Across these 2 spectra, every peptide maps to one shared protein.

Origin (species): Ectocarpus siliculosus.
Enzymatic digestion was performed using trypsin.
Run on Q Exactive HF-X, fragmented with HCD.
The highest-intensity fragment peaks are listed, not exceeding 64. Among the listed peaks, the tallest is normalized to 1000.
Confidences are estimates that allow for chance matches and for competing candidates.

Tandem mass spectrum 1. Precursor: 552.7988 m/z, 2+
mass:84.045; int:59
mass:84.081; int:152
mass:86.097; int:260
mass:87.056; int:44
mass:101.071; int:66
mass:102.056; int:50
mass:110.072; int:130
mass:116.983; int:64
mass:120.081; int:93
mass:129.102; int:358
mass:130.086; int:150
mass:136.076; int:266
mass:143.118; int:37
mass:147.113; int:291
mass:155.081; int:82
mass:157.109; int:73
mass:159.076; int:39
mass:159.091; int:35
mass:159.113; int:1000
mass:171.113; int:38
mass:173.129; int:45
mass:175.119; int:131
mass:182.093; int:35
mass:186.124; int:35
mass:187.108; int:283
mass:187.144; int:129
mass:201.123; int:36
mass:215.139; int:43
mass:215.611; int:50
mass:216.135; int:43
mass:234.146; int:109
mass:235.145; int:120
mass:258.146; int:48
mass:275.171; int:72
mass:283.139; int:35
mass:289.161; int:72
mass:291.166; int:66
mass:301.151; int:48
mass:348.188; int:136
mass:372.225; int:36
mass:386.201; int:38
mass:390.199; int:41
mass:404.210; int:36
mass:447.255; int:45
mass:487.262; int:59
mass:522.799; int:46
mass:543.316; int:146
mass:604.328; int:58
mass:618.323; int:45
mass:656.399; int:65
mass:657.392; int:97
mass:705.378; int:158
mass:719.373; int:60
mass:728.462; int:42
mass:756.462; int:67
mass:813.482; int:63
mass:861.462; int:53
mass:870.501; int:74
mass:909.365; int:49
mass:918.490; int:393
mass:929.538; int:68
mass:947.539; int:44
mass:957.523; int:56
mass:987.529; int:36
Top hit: SVGGVTSLEQK (99%)
Assignments:
84.045	Imm-E-H2O
84.081	Imm-K-NH3
86.097	Imm-L/I
101.071	Imm-Q
102.056	Imm-E
129.102	y1-H2O
130.086	y1-NH3
147.113	y1
159.113	a2
173.129	internal-VT-CO
187.108	b2
201.123	internal-VT
216.135	a3
258.146	y2-NH3
275.171	y2
283.139	b4-H2O
301.151	b4
386.201	y3-H2O
404.210	y3
604.328	y5
705.378	y6
861.462	y8
918.490	y9

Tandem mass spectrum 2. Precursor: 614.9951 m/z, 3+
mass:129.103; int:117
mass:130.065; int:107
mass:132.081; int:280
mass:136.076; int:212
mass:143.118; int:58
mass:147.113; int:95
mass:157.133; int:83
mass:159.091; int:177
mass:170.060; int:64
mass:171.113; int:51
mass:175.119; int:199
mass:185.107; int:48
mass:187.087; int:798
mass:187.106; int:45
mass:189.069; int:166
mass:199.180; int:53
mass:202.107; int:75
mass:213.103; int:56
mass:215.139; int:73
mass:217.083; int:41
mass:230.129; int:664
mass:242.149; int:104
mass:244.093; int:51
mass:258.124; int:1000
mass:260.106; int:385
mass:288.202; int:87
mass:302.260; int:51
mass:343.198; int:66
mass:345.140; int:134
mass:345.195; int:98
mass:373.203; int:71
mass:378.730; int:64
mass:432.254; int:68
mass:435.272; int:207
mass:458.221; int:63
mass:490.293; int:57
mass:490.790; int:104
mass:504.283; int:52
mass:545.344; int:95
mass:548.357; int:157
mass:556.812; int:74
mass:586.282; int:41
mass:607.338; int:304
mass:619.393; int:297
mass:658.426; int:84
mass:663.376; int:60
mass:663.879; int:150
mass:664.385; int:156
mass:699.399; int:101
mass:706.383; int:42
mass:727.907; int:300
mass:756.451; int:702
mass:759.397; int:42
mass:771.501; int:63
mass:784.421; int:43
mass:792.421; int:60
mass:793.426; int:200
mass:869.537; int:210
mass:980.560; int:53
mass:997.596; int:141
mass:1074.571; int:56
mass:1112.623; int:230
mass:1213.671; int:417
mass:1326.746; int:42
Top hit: AWMGAITDQIHALFIR (99%)
Assignments:
159.091	Imm-W
175.119	y1
189.069	internal-MG
215.139	internal-IT
217.083	internal-TD
230.129	a2
242.149	internal-QI
244.093	internal-DQ
258.124	b2
260.106	internal-MGA
288.202	y2
343.198	internal-GAIT
345.140	internal-TDQ
378.730	y6(2+)
435.272	y3
458.221	internal-ITDQ
490.790	y8-NH3(2+)
548.357	y4
556.812	y9(2+)
607.338	y10(2+)
619.393	y5
663.879	y11(2+)
664.385	y11(2+) isotope
699.399	y12(2+)
727.907	y13(2+)
756.451	y6
784.421	y14-H2O(2+)
793.426	y14(2+)
869.537	y7
980.560	y8-NH3
997.596	y8
1112.623	y9
1213.671	y10
1326.746	y11

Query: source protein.
Uncharacterized protein (Esi_0041_0117, D8LMW4).

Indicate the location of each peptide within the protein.
SVGGVTSLEQK (182-192), AWMGAITDQIHALFIR (1209-1224).

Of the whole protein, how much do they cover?
The peptides cover 27 of the 1408 residues, i.e. 2%.